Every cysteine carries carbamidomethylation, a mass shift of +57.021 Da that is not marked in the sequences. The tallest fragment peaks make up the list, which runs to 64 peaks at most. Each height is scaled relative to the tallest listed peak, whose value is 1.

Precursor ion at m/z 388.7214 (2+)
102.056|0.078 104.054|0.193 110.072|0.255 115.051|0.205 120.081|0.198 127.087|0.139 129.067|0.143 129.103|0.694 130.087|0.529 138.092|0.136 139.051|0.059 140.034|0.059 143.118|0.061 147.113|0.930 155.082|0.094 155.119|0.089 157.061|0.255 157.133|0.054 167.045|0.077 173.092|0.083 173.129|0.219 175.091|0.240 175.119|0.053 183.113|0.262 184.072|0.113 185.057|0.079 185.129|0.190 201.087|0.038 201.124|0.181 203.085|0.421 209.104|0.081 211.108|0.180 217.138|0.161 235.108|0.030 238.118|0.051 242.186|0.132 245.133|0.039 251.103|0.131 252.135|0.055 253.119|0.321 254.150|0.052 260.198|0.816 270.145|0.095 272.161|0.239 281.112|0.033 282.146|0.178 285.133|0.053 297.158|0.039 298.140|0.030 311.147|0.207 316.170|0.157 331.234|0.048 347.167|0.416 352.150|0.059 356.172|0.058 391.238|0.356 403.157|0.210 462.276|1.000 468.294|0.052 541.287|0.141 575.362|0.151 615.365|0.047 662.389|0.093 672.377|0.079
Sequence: NSIAMLK
Reliability: 0.99
Mods: none
Monoisotopic mass: 775.4262 Da
Explained intensity: 47%
Bond coverage: 6 of 6
Precursor neutral mass: 775.428 Da
Residues the ladder does not order: none
What each peak is:
102.056|0.078[?] 104.054|0.193[immonium M] 110.072|0.255[?] 115.051|0.205[?] 120.081|0.198[?] 127.087|0.139[?] 129.067|0.143[?] 129.103|0.694[y1-H2O+] 130.087|0.529[y1-NH3+] 138.092|0.136[?] 139.051|0.059[?] 140.034|0.059[?] 143.118|0.061[?] 147.113|0.930[y1+] 155.082|0.094[?] 155.119|0.089[?] 157.061|0.255[?] 157.133|0.054[?] 167.045|0.077[?] 173.092|0.083[?] 173.129|0.219[?] 175.091|0.240[?] 175.119|0.053[?] 183.113|0.262[?] 184.072|0.113[b2-H2O+] 185.057|0.079[b2-NH3+] 185.129|0.190[?] 201.087|0.038[?] 201.124|0.181[?] 203.085|0.421[?] 209.104|0.081[?] 211.108|0.180[?] 217.138|0.161[?] 235.108|0.030[?] 238.118|0.051[?] 242.186|0.132[y2-H2O+] 245.133|0.039[?] 251.103|0.131[?] 252.135|0.055[?] 253.119|0.321[?] 254.150|0.052[SIA-H2O internal] 260.198|0.816[y2+] 270.145|0.095[?] 272.161|0.239[SIA internal] 281.112|0.033[?] 282.146|0.178[?] 285.133|0.053[?] 297.158|0.039[b3-H2O+] 298.140|0.030[b3-NH3+] 311.147|0.207[?] 316.170|0.157[IAM internal] 331.234|0.048[?] 347.167|0.416[?] 352.150|0.059[?] 356.172|0.058[?] 391.238|0.356[y3+] 403.157|0.210[?] 462.276|1.000[y4+] 468.294|0.052[?] 541.287|0.141[?] 575.362|0.151[y5+] 615.365|0.047[?] 662.389|0.093[y6+] 672.377|0.079[?]

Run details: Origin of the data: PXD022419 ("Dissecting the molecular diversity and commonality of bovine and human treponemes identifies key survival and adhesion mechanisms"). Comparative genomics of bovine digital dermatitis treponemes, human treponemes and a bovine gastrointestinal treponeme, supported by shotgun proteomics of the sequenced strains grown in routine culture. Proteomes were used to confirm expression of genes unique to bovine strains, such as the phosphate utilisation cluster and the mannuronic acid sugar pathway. Recorded for this sample: material: cell pellet. The sample was digested using trypsin. The instrument used was Q Exactive.